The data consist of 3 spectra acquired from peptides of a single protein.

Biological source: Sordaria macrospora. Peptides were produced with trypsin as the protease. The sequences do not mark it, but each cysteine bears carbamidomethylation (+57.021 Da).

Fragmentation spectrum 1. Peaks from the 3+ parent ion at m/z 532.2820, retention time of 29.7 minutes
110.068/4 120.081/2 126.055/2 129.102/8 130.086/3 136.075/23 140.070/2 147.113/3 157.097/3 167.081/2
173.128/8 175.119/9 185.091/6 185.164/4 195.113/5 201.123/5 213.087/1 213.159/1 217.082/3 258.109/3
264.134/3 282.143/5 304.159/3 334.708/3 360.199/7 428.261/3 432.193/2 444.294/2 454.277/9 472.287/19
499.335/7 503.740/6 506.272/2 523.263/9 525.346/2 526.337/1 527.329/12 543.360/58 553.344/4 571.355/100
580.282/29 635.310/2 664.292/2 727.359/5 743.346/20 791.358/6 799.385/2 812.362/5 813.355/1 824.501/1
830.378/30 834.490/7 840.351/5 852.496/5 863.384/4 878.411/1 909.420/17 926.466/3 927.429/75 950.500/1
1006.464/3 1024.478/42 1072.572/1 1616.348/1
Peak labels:
175.12,y1 +R
360.20,y3 +GQ
523.26,y4 +Y
580.28,y5 +G
743.35,y6 +Y
830.38,y7 +S
927.43,y8 +P
1024.48,y9 +P
472.29,b4
571.36,b5 +V
334.71,b6²⁺ +P
852.50,b8 +PS
1072.57,b10 +YG
812.36,y7-H2O
813.36,y7-NH3
909.42,y8-H2O
1006.46,y9-H2O
503.74,y9-H2O²⁺
454.28,b4-H2O
553.34,b5-H2O
834.49,b8-H2O
444.29,a4
543.36,a5
824.50,a8
157.10,internal PS-CO
167.08,internal PS-H2O
173.13,internal TV-CO
185.09,internal PS
195.11,internal PP
201.12,internal TV
264.13,internal PPS-H2O
282.14,internal PPS
136.08,immonium Y
Hits:
* RTLTVPPSYGYGQR, probability 99%

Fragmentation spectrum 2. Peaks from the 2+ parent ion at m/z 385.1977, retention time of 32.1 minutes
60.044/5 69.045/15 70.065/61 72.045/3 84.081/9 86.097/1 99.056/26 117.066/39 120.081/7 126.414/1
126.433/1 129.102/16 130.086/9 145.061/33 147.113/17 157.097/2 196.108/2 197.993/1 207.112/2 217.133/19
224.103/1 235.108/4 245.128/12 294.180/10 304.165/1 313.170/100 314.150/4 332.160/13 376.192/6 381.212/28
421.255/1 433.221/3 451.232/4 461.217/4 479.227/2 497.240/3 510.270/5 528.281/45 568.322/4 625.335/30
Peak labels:
147.11,y1 +K
294.18,y2 +F
381.21,y3 +S
528.28,y4 +F
625.34,y5 +P
313.17,y5²⁺
145.06,b2 +GS
129.10,y1-H2O
130.09,y1-NH3
510.27,y4-H2O
304.17,y5-H2O²⁺
224.10,b3-H2O
117.07,a2
376.19,p-H2O²⁺
207.11,internal FS-CO
217.13,internal PF-CO
235.11,internal FS
245.13,internal PF
314.15,internal SPF-H2O
332.16,internal SPF
479.23,internal PFSF
60.04,immonium S
70.07,immonium P
84.08,immonium K-NH3
120.08,immonium F
Hits:
* GSPFSFK, probability 99%

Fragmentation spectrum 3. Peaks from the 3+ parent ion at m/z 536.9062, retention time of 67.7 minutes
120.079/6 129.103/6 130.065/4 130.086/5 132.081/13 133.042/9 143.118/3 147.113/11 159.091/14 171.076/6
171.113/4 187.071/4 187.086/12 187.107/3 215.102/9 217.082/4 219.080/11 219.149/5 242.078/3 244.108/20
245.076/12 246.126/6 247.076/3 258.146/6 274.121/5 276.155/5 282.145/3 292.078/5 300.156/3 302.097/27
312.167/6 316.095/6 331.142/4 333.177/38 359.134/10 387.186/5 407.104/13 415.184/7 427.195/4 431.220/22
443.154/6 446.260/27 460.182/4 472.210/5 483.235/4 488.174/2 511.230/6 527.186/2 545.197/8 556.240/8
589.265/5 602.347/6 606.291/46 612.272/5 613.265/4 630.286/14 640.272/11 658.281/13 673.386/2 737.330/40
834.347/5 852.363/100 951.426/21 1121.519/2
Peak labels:
147.11,y1 +K
276.16,y2 +E
333.18,y3 +G
446.26,y4 +I
606.29,y5 +C
737.33,y6 +M
852.36,y7 +D
951.43,y8 +V
244.11,b2 +GW
359.13,b3 +D
488.17,b4 +E
545.20,b5 +G
658.28,b6 +L
129.10,y1-H2O
130.09,y1-NH3
258.15,y2-H2O
589.27,y5-NH3
834.35,y7-H2O
527.19,b5-H2O
640.27,b6-H2O
331.14,a3
460.18,a4
630.29,a6
143.12,internal GL-CO
171.11,internal GL
187.07,internal EG
187.11,internal VD-CO
215.10,internal VD
217.08,internal DE-CO
219.08,internal DM-CO
245.08,internal DE
246.13,internal CI-CO
247.08,internal DM
274.12,internal CI
282.15,internal EGL-H2O
292.08,internal MC
300.16,internal EGL
302.10,internal DEG
407.10,internal DMC
415.18,internal DEGL
133.04,immonium C(cam)
159.09,immonium W
Hits:
* GWDEGLVDMCIGEK, probability 99%

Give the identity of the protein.
peptidylprolyl isomerase (SMACR_07387, A0A8S8ZNB5).

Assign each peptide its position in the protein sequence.
GSPFSFK (80-86), GWDEGLVDMCIGEK (95-108), RTLTVPPSYGYGQR (109-122).

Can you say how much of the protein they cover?
The covered part amounts to 35 of 231 residues (15%).